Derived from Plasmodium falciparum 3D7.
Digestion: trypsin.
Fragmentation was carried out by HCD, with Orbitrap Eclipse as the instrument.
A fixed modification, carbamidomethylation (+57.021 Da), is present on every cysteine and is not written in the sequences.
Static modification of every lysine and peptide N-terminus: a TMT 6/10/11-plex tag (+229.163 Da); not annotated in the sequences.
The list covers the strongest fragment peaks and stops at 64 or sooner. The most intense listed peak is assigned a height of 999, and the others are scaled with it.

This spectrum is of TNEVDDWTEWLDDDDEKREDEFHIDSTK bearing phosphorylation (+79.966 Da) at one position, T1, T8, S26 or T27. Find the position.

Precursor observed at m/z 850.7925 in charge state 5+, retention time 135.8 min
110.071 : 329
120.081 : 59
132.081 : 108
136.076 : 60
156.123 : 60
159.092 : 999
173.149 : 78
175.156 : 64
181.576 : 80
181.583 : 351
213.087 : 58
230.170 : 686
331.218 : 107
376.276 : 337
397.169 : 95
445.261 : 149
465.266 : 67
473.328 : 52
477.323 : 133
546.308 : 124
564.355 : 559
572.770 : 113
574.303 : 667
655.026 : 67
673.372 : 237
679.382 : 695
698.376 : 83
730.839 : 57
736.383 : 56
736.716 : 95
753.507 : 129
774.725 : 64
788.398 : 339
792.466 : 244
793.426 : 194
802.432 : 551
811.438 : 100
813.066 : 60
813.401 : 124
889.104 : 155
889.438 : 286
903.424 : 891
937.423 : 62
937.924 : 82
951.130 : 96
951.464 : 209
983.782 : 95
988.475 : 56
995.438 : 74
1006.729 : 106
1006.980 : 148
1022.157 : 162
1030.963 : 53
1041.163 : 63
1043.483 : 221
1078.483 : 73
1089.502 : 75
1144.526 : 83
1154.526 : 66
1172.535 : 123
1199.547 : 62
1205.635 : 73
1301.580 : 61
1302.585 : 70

The site is T8: TNEVDDWT(+79.97)EWLDDDDEKREDEFHIDSTK. Agreement with b3 at 574.303, b5 at 788.398 and b6 at 903.424 is found for T8 but not for T1. A modification at T8 accounts for y3 at 564.355, y4 at 679.382 and y5 at 792.466, whereas one at S26 does not. ion(s): y3 at 564.355, y4 at 679.382 and y5 at 792.466 | fits: T8 | does not fit: T27.

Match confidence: near certain
Marked peaks: imm(H) (110.071), imm(F) (120.081), imm(W) (159.092), intact tag (230.170), b1 (331.218), y1 (376.276), b2 (445.261), y6 2+ (465.266), y2 (477.323), a3 (546.308), y3 (564.355), b3 (574.303), y12 3+ (655.026), b4 (673.372), y4 (679.382), y14 3+ (736.383), y14 3+ iso1 (736.716), y15 3+ (774.725), b5 (788.398), y5 (792.466), y16 3+ (813.066), y16 3+ iso1 (813.401), y18 3+ (889.104), y18 3+ iso1 (889.438), b6 (903.424), y19 3+ (951.130), y19 3+ iso1 (951.464), b7 (1089.502), b8-H3PO4 (1172.535), y8 (1205.635), b9-H3PO4 (1301.580), b9-H3PO4 iso1 (1302.585)